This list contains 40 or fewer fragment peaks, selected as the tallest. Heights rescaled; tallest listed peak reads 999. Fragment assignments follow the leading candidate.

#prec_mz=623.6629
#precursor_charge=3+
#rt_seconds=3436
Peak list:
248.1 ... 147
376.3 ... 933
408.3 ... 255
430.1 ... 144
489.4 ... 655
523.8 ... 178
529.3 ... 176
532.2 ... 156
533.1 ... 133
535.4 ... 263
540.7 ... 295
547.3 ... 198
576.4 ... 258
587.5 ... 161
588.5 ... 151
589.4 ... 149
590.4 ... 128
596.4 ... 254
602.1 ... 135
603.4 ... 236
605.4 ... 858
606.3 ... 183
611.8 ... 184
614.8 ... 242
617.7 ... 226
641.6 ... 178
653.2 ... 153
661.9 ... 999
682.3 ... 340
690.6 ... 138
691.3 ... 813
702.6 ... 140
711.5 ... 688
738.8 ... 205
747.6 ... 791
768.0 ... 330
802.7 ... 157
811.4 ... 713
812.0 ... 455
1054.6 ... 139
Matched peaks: y1 = 376.3, y2 = 489.4, y3 = 603.4, y5^2 = 408.3, y7^2 = 540.7, y8^2 = 605.4, y9^2 = 661.9, y10^2 = 711.5, y11^2 = 768.0, y12^2 = 811.4, b2 = 248.1, b5 = 547.3, b9 = 1054.6, b10^2 = 576.4, b12^2 = 690.6, b13^2 = 747.6, y8-18^2 = 596.4, y10-18^2 = 702.6, b4-18 = 430.1, b5-18 = 529.3, p-18^3 = 617.7
Candidates, best first:
- SC[Carbamidomethyl]SLVLEHQPDNIK[TMT6plex] (99%)
Mods: carbamidomethylation on C2 and a TMT 6/10/11-plex tag on K14
Molecular formula: C77[13C]4H134N21[15N]O26S
Matched intensity: 66%
Bond coverage: 11 of 13
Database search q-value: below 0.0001
Protein match: Peptidyl-prolyl cis-trans isomerase FKBP8 (FKBP8, Q14318)
Location: 294-307
Protein's organism: Homo sapiens
Neutral mass: 1867.967 Da

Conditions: The specimen is from Homo sapiens. Conditions of this sample: strain: SH-SY5Y; material: cell lysate; extract: streptavidin enrichment of probe-labelled proteins. The proteins were cleaved with trypsin. Instrument = Orbitrap Fusion Lumos; fragmentation = CID. Fragment tolerance: 0.5 m/z.